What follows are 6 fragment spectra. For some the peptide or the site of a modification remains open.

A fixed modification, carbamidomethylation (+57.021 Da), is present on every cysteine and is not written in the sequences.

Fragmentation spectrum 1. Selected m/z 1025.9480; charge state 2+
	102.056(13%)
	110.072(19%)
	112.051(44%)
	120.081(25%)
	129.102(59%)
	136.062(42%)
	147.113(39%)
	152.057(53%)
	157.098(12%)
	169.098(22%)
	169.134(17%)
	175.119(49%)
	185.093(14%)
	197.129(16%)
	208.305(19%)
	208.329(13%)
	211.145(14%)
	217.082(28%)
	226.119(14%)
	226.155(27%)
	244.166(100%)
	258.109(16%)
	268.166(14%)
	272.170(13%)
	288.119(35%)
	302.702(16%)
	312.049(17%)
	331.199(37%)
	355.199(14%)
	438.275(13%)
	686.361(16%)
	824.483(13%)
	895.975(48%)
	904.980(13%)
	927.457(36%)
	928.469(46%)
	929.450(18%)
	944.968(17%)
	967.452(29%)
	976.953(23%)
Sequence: SEAIAS(ph)SRNS(ph)PLSM(ox)LSPK
Posterior probability: 0.40
Other candidates: SEAIASS(ph)RNS(ph)PLSM(ox)LSPK [0.20]; SEAIASSRNS(ph)PLS(ph)M(ox)LSPK [0.15]; SEAIAS(ph)S(ph)RNSPLSM(ox)LSPK [0.05]; none of these [0.20]
Peaks accounted for (first sequence): y2 = 244.166; y1-H2O = 129.102; y1 = 147.113; y3 = 331.199; b3 = 288.119; b2 = 217.082; y2-H2O = 226.155; imm(E) = 102.056; y8-CH4SO = 824.483

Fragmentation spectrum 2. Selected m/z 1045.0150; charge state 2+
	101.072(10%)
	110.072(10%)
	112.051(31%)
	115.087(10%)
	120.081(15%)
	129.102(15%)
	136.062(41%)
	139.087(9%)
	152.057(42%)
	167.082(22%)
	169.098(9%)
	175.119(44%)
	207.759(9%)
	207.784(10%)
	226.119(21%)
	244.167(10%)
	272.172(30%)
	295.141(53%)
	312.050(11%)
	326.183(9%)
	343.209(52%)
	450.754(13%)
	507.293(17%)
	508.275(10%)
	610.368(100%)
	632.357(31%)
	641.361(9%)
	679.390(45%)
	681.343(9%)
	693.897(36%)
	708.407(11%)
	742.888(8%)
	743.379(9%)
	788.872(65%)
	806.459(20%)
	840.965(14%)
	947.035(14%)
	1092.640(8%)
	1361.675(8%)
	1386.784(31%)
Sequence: VIS(ph)PQPTGGGPLKS(ph)PGLPAR
Posterior probability: 0.90
Peaks accounted for: y6 = 610.368; y3 = 343.209; y7-H3PO4 = 679.390; y1 = 175.119; y15-H3PO4++ = 693.897; y15-H3PO4 = 1386.784; internal PQ = 226.119; y17-H3PO4++ = 806.459; b5-H3PO4 = 507.293; imm(Q) = 101.072; internal PA = 169.098; y3-NH3 = 326.183; y15++ = 742.888

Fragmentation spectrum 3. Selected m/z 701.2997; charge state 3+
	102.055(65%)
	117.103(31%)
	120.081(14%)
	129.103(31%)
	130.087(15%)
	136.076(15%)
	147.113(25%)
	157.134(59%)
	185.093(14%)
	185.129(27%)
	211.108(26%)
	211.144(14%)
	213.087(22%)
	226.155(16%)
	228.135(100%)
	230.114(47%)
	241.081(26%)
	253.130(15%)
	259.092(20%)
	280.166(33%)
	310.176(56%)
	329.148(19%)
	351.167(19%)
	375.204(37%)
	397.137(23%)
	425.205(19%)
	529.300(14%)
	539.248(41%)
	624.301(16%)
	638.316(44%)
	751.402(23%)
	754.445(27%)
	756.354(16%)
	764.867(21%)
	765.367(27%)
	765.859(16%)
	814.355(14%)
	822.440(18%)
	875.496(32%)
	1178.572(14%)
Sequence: AIDPDS(ph)DVEEEALVNDYK
Posterior probability: 0.90
Peaks accounted for: imm(E) = 102.055; a2 = 157.134; y2 = 310.176; y5 = 638.316; y4 = 539.248; y1-H2O = 129.103; b2 = 185.129; y1 = 147.113; y6 = 751.402; y3 = 425.205; internal VND = 329.148; y7 = 822.440; y1-NH3 = 130.087; imm(Y) = 136.076

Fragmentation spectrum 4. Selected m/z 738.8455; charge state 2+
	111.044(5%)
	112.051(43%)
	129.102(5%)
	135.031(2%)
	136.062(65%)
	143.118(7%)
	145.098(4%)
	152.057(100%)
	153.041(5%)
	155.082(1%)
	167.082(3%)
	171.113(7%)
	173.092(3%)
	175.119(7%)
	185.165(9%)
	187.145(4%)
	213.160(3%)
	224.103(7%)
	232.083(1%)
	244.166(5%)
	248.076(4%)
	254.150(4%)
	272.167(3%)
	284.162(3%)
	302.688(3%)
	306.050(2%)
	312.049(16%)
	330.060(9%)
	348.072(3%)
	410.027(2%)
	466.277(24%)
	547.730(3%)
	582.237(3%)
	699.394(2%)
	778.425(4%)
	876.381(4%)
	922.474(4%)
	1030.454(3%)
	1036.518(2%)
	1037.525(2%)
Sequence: AVTANGSGSVS(ph)PPPR
Posterior probability: 0.75
Other candidates: AVTANGSGS(ph)VSPPPR [0.15]; AVTANGS(ph)GSVSPPPR [0.05]
Peaks accounted for (first sequence): y4 = 466.277; y1 = 175.119; b2 = 171.113; a2 = 143.118; a3 = 244.166; b3-H2O = 254.150; y10-H3PO4 = 922.474; y8-H3PO4 = 778.425; y11-H3PO4 isotope = 1037.525; y11-H3PO4 = 1036.518

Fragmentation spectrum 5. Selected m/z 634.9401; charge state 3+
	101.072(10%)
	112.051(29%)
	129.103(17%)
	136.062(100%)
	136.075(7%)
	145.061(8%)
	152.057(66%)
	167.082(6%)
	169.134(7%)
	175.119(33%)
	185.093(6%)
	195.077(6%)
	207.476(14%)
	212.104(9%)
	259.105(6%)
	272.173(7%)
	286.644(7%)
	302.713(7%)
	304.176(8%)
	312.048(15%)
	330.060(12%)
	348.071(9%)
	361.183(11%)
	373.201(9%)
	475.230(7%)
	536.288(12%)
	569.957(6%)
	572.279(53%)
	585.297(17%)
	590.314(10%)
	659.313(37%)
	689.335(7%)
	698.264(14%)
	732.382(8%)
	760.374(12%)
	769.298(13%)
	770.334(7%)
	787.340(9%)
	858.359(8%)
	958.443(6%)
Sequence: RFS(ph)GSTAASGNQSPNGER
Posterior probability: 0.75
Other candidates: RFSGS(ph)TAASGNQSPNGER [0.20]
Peaks accounted for (first sequence): y5 = 572.279; y6 = 659.313; y1 = 175.119; b6-H2O = 698.264; b7-H2O = 769.298; b8-H3PO4 = 760.374; y3 = 361.183; imm(Q) = 101.072; b3-H3PO4 = 373.201; b8 = 858.359; b2 = 304.176; y5++ = 286.644; y4 = 475.230; b7-H3PO4 = 689.335; y7-NH3 = 770.334; y9 = 958.443; internal SGN = 259.105

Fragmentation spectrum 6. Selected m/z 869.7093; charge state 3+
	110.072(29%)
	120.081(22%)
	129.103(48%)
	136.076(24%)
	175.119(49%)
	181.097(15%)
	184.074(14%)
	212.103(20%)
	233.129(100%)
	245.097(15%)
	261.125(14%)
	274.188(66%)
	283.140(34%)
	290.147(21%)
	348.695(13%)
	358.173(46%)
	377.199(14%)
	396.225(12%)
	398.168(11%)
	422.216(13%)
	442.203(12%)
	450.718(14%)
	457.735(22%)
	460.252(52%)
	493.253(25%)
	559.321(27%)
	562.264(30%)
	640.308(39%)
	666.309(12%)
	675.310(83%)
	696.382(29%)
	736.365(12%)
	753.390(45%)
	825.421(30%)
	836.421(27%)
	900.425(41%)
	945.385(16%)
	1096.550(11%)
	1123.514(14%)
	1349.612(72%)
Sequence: KNDPNAIM(ox)PYPES(ph)NDEHVGEVR
Posterior probability: 0.99
Peaks accounted for: y12-H3PO4++ = 675.310; y12-H3PO4 = 1349.612; y2 = 274.188; y4 = 460.252; y1 = 175.119; b3 = 358.173; b7 = 753.390; b8 = 900.425; b6 = 640.308; internal PNA = 283.140; y7 = 825.421; y10-H3PO4++ = 562.264; y6 = 696.382; imm(H) = 110.072; y5 = 559.321; imm(Y) = 136.076; internal PN = 212.103; internal M(ox)P = 245.097; internal IM(ox) = 261.125; b7++ = 377.199; b8++ = 450.718; y10-H3PO4 = 1123.514; y6++ = 348.695; b7-NH3 = 736.365; b8-NH3++ = 442.203; internal PNAI = 396.225; internal DPNA = 398.168; b10-CH4SO = 1096.550

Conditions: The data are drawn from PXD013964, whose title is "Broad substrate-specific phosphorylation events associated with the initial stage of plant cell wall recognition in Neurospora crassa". The sample material stems from Neurospora crassa. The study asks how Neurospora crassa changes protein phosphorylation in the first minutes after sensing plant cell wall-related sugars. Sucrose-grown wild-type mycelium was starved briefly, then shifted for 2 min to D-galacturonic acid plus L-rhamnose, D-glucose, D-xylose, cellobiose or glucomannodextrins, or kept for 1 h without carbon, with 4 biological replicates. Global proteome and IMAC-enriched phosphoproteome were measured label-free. The protease here was trypsin. For these measurements the instrument was Q Exactive.